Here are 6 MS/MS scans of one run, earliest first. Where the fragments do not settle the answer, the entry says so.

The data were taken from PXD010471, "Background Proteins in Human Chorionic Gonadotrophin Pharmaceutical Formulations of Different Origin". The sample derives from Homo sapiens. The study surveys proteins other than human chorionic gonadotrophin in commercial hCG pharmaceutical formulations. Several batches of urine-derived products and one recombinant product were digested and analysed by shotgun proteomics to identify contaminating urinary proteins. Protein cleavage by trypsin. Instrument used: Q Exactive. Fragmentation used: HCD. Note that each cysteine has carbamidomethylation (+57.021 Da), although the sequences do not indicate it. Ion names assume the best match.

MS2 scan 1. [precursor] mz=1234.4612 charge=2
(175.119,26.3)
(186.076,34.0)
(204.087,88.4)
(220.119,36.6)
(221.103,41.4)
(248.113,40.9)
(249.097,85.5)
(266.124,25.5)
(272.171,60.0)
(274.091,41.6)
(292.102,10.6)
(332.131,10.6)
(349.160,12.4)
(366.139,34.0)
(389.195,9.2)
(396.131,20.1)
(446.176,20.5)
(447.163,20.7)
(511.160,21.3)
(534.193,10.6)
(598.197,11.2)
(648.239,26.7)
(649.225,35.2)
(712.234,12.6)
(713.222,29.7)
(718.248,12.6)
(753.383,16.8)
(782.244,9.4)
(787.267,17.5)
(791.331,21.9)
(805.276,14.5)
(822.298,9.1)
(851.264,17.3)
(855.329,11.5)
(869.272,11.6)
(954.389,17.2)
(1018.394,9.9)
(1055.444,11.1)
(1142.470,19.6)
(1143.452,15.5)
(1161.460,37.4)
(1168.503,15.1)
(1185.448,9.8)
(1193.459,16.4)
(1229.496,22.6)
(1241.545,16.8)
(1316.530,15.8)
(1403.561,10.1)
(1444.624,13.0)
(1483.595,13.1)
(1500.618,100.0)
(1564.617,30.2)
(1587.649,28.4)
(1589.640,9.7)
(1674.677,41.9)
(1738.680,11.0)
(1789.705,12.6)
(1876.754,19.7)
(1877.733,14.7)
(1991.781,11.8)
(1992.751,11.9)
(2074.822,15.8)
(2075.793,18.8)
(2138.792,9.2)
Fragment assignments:
- y1 +R, 175.12
- y6, 855.33
- y7 +Y, 1018.39
- y13, 1564.62
- y15 +SS, 1738.68
- b2 +QH, 266.12
- y3-CH4SO, 389.20
- y6-CH4SO, 791.33
- y7-CH4SO, 954.39
- y8-CH4SO, 1055.44
- y9-CH4SO, 1142.47
- y10-CH4SO, 1229.50
- y11-CH4SO, 1316.53
- y12-CH4SO, 1403.56
- y13-CH4SO, 1500.62
- y14-CH4SO, 1587.65
- y15-CH4SO, 1674.68
- y16-CH4SO, 1789.71
- y19-CH4SO, 2138.79
- b2-H2O, 248.11
- b2-NH3, 249.10
- b3-CH4SO, 349.16
- b3-NH3, 396.13
- b4-NH3, 511.16
- b5-NH3, 598.20
- b6-H2O, 712.23
- b6-NH3, 713.22
Best hit: QHM(+15.99)DSDSSPSSSSTYCNQM(+15.99)MR - about even, 50% / QHM(+15.99)DSDSSPSSSSTYCNQMM(+15.99)R - about even, 40%

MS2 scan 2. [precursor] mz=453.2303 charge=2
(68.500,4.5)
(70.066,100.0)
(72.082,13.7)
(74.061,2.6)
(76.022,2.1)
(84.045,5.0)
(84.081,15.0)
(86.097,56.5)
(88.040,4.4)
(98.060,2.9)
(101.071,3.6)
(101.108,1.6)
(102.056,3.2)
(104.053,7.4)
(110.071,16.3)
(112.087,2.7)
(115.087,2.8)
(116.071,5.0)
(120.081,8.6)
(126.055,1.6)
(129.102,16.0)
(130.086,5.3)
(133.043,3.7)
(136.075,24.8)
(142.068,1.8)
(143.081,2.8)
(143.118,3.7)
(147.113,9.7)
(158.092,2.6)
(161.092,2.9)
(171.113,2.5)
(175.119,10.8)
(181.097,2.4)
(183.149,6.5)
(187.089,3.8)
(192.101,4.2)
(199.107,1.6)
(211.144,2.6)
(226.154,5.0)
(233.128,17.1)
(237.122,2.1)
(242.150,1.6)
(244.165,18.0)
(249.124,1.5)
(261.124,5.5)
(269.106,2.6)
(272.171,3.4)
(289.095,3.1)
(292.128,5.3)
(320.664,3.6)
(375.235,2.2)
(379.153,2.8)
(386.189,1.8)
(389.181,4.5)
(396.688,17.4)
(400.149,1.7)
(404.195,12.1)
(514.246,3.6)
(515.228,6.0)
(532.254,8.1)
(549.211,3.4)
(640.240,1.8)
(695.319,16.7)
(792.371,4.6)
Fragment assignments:
- y1 +K, 147.11
- y2 +P, 244.17
- y3 +C, 404.20
- y4 +Q, 532.25
- y5 +Y, 695.32
- y6 +P, 792.37
- y6 2+, 396.69
- b2 +LP, 211.14
- y1-H2O, 129.10
- y1-NH3, 130.09
- y2-H2O, 226.15
- y4-H2O, 514.25
- y4-NH3, 515.23
- a2, 183.15
- internal PY-CO, 233.13
- internal PY, 261.12
- internal QC, 289.10
- internal YQ, 292.13
- internal PYQ, 389.18
- internal PYQC, 549.21
- imm P, 70.07
- imm Q-NH3, 84.05
- imm K-NH3, 84.08
- imm L/I, 86.10
- imm Q, 101.07
- imm K, 101.11
- imm C(cam), 133.04
- imm Y, 136.08
Best hit: LPYQCPK - highly likely, 95%
Modifications: only the fixed ones
Explained intensity: 73%
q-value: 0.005

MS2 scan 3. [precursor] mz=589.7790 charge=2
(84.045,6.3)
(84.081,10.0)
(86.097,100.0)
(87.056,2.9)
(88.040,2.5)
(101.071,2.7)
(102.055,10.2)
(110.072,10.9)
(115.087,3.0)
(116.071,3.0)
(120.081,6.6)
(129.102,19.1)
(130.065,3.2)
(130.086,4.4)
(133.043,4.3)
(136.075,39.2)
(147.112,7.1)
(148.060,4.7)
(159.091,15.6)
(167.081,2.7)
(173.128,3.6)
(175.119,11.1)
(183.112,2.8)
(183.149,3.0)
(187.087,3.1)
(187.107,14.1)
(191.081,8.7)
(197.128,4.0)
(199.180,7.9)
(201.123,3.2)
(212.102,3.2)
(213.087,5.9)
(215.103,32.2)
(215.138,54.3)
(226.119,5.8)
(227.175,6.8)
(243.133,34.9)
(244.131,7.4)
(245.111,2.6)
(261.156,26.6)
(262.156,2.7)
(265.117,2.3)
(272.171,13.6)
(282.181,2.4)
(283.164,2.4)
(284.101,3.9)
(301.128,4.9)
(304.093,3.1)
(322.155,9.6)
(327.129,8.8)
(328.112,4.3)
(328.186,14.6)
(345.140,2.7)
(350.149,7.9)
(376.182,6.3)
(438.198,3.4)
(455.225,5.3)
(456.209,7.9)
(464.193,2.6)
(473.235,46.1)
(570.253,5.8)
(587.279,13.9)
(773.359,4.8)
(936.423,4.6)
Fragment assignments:
- y1 +K, 147.11
- y2 +N, 261.16
- y3 +D, 376.18
- y4 +P, 473.24
- y5 +N, 587.28
- y6 +W, 773.36
- y7 +Y, 936.42
- b2 +LE, 243.13
- y1-H2O, 129.10
- y1-NH3, 130.09
- y2-NH3, 244.13
- y4-H2O, 455.23
- y4-NH3, 456.21
- y5-NH3, 570.25
- a2, 215.14
- internal NP, 212.10
- internal PD, 213.09
- internal WN, 301.13
- internal YW-CO, 322.16
- internal NPD, 327.13
- internal YW, 350.15
- internal YWN, 464.19
- imm E-H2O, 84.05
- imm K-NH3, 84.08
- imm L/I, 86.10
- imm N, 87.06
- imm D, 88.04
- imm E, 102.06
- imm Y, 136.08
- imm W, 159.09
Best hit: LEYWNPDNK - almost certain, 99%
Modifications: none
Explained intensity: 70%
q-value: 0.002

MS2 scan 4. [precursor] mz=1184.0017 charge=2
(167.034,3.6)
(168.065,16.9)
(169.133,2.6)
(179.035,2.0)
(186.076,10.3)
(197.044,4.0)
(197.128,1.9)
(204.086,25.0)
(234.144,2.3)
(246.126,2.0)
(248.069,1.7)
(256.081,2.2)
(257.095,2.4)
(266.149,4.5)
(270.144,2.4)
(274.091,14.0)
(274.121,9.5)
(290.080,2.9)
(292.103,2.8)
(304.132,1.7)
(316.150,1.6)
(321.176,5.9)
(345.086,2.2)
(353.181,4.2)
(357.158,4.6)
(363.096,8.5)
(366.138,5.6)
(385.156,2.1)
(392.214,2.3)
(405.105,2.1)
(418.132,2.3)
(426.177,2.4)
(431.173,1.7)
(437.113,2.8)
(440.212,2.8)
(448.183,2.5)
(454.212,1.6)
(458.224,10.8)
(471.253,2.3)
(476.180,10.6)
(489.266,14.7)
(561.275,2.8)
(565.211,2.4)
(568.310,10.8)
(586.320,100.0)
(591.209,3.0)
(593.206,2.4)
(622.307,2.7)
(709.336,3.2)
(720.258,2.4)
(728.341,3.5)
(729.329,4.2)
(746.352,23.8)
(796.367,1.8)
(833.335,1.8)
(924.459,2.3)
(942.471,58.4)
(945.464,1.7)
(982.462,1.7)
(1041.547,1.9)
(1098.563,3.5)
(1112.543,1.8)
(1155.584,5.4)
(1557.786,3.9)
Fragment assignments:
- y2 +SK, 234.14
- y3 +S, 321.18
- y4 +A, 392.21
- y5 +P, 489.27
- y6 +P, 586.32
- y7 +C, 746.35
- y9 +PV, 942.47
- y10 +V, 1041.55
- y11 +G, 1098.56
- b2 +LC, 274.12
- b4 +SD, 476.18
- b7 +IDE, 833.34
- y5-H2O, 471.25
- y6-H2O, 568.31
- y7-H2O, 728.34
- y7-NH3, 729.33
- y9-H2O, 924.46
- a2, 246.13
- a4, 448.18
- internal VP-CO, 169.13
- internal VP, 197.13
- internal CS, 248.07
- internal PPA, 266.15
- internal EC, 290.08
- internal M(+15.99)GV, 304.13
- internal SDI, 316.15
- internal CSD-H2O, 345.09
- internal PPAS, 353.18
- internal PVC, 357.16
- internal CSD, 363.10
- internal DEC, 405.11
- internal CPPA, 426.18
- internal SDID, 431.17
- internal CEM(+15.99), 437.11
- internal PPASS, 440.21
- internal PVCP, 454.21
Best hit: LCSDIDECEM(+15.99)GVPVCPPASSK - almost certain, 99%
Modifications: oxidation on M10
Explained intensity: 69%
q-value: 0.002

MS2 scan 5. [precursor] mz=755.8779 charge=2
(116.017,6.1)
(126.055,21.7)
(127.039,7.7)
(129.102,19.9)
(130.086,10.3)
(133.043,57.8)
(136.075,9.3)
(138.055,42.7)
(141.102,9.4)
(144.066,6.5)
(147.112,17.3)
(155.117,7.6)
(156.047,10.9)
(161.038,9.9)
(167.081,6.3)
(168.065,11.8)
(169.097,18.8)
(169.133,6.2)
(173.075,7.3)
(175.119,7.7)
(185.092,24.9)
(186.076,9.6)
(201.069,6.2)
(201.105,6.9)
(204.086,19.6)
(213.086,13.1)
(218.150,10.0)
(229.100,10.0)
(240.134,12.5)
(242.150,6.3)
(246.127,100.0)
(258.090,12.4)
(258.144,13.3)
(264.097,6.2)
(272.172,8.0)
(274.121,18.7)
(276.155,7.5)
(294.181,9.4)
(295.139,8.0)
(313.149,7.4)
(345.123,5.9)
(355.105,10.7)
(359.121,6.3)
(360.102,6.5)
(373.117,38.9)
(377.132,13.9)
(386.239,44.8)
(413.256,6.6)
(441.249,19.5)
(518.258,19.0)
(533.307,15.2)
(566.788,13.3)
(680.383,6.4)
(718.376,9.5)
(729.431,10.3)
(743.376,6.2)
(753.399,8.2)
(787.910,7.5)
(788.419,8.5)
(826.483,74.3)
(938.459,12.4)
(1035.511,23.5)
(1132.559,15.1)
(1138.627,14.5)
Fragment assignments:
- y1 +K, 147.11
- y2 +A, 218.15
- y4 +PA, 386.24
- y5 +F, 533.31
- y7 +PV, 729.43
- y8 +P, 826.48
- y11 +PSQ, 1138.63
- b2 +DP, 213.09
- b3 +C, 373.12
- y1-H2O, 129.10
- y1-NH3, 130.09
- b3-H2O, 355.11
- a2, 185.09
- a3, 345.12
- internal PAA, 240.13
- internal PPV, 294.18
- internal PSQ-H2O, 295.14
- internal PSQ, 313.15
- internal PPVF, 441.25
- imm C(cam), 133.04
Best hit: DPCPSQPPVFPAAK - almost certain, 99%
Modifications: only the fixed ones
Explained intensity: 42%
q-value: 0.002

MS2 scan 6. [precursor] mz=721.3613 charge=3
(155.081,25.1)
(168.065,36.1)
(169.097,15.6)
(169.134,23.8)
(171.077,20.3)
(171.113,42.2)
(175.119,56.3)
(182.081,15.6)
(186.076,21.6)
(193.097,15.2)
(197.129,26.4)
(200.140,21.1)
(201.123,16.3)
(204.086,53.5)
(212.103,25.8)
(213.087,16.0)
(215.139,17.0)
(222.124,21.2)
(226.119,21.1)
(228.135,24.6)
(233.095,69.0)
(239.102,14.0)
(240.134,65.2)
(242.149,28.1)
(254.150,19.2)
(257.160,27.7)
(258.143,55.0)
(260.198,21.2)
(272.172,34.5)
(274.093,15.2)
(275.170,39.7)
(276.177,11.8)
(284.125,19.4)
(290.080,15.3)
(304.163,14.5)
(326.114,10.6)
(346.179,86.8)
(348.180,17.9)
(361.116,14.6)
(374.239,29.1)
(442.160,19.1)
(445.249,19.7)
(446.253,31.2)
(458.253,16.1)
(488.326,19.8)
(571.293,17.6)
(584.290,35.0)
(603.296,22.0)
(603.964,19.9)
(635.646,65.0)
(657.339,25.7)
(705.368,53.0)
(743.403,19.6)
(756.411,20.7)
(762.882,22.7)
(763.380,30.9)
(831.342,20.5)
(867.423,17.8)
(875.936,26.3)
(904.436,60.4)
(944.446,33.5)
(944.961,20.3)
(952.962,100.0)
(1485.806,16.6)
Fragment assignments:
- y1 +R, 175.12
- y3 +PW, 458.25
- y10 2+, 705.37
- y11 2+ +D, 762.88
- y13 2+ +PE, 875.94
- y14 2+ +G, 904.44
- y14 3+, 603.30
- y15 2+ +P, 952.96
- y15 3+, 635.65
- b2 +EK, 258.14
- y13-NH3 2+, 867.42
- y15-NH3 2+, 944.45
- b2-H2O, 240.13
- b3-H2O 2+, 169.10
- internal GPE, 284.13
- y11 2+ isotope, 763.38
Best hit: EKPGPEDKLHEQCRPWR - highly likely, 90%
Modifications: only the fixed ones
Explained intensity: 35%
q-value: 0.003